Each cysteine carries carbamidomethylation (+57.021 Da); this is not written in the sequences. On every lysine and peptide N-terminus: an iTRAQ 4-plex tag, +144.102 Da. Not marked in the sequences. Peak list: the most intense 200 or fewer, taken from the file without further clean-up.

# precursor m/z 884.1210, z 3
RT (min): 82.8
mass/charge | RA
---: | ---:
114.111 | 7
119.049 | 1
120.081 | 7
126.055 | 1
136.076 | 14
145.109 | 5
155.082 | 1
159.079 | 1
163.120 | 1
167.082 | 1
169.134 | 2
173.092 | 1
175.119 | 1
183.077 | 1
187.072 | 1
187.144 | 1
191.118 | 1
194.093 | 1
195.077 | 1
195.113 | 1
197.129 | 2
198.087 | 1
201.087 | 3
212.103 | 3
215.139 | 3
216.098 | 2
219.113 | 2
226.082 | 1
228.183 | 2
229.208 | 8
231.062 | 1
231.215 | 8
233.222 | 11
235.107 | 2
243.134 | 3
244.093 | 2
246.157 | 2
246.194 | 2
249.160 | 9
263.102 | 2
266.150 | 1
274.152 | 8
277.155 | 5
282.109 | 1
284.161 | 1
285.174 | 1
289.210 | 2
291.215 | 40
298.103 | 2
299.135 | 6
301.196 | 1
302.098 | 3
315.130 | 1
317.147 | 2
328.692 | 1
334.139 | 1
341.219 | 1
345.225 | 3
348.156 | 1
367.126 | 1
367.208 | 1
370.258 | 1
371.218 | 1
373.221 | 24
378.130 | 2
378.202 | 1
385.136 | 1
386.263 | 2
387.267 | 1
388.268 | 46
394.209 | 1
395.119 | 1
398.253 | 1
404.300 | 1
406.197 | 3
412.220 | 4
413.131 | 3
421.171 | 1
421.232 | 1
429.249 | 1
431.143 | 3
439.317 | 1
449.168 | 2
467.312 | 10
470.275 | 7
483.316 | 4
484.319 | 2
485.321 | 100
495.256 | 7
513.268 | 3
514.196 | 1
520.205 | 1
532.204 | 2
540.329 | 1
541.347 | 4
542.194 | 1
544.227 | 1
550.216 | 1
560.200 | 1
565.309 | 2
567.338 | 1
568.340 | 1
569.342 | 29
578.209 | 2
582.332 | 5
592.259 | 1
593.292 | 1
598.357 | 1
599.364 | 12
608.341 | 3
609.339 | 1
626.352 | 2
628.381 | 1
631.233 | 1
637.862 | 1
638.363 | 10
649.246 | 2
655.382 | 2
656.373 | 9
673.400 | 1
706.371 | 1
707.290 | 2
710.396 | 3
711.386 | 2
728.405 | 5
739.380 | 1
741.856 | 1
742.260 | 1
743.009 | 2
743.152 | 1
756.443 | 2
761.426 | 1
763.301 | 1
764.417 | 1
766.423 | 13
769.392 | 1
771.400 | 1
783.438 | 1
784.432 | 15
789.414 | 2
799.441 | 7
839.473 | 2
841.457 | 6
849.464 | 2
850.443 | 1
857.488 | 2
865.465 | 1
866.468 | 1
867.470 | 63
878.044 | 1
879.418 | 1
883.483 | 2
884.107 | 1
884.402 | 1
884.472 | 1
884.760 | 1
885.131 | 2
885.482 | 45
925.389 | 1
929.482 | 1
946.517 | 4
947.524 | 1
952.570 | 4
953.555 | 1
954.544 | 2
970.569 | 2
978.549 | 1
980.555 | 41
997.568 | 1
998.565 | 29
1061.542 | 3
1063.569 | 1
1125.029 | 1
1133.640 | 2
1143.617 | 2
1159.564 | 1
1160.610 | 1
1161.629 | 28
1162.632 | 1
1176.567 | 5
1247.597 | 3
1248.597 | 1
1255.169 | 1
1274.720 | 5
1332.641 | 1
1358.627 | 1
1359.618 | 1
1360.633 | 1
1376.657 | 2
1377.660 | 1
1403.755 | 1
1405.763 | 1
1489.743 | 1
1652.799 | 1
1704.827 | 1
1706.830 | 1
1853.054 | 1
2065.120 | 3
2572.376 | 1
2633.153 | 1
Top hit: EVPVSQTIYIEADDFAENPPK [almost certain, 99%]
Mods: only the fixed ones | Intensity explained: 77% | Protein's organism: Neisseria gonorrhoeae | Measured neutral mass: 2649.341 Da | Stretches of unproven order: T7-I8
Marked peaks: y(1)+ (291.215) | y(2)+ (388.268) | y(3)+ (485.321) | y(4)+ (599.364) | y(5)+ (728.405) | y(6)+ (799.441) | y(7)+ (946.517) | y(8)+ (1061.542) | y(9)+ (1176.567) | y(10)+ (1247.597) | y(11)+ (1376.657) | y(12)+ (1489.743) | y(13)+ (1652.799) | b(1)+ (274.152) | b(2)+ (373.221) | b(3)+ (470.275) | b(4)+ (569.342) | b(5)+ (656.373) | b(6)+ (784.432) | b(8)+ (998.565) | b(9)+ (1161.629) | b(10)+ (1274.720) | b(11)+ (1403.755) | y(2)-H2O+ (370.258) | y(3)-H2O+ (467.312) | y(4)-NH3+ (582.332) | y(5)-H2O+ (710.396) | y(5)-NH3+ (711.386) | y(7)-NH3+ (929.482) | y(11)-H2O+ (1358.627) | y(11)-NH3+ (1359.618) | b(5)-H2O+ (638.363) | b(6)-H2O+ (766.423) | b(7)-H2O+ (867.470) | b(8)-H2O+ (980.555) | b(9)-H2O+ (1143.617) | a(1)+ (246.157) | a(2)+ (345.225) | a(4)+ (541.347) | a(5)+ (628.381) | a(6)+ (756.443) | a(8)+ (970.569) | a(9)+ (1133.640) | int VP-CO (169.134) | int EA-CO (173.092) | int EA-H2O (183.077) | int AD (187.072) | int TI-CO (187.144) | int FA-CO (191.118) | int PP (195.113) | int VP (197.129) | int SQ-H2O (198.087) | int EA (201.087) | int NP (212.103) | int TI (215.139) | int SQ (216.098) | int FA (219.113) | int EN-H2O (226.082) | int DD (231.062) | int DF-CO (235.107) | int IE (243.134) | int EN (244.093) | int IY-CO (249.160) | int DF (263.102) | int PVS-H2O (266.150) | int IY (277.155) | int PVS (284.161) | int SQT-H2O (299.135) | int ADD (302.098) | int AEN (315.130) | int SQT (317.147) | int DFA (334.139) | int FAE (348.156) | int DDF (378.130) | int TIY (378.202) | int YIE (406.197) | int PVSQ (412.220) | int EADD (431.143) | int ADDF (449.168) | int PVSQT (513.268) | int PVSQTI (626.352) | imm(F) (120.081) | imm(Y) (136.076) | cleaved tag (145.109) | reporter (114.111) | y(7)+ isotope (947.524) | b(9)+ isotope (1162.632) | y(10)+ isotope (1248.597) | y(11)-NH3+ isotope (1360.633) | y(11)+ isotope (1377.660)

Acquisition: Sample organism: Neisseria gonorrhoeae. Conditions of this sample: material: cells; medium: GC agar; time: 20 h growth; extract: whole-cell lysate, tryptic peptides; itraq channels: reference strain ATCC 49226 (114) and three cephalosporin-resistant clinical isolates (115, 116, 117). The protein sample was treated with trypsin for digestion. The measurements were made on Q Exactive.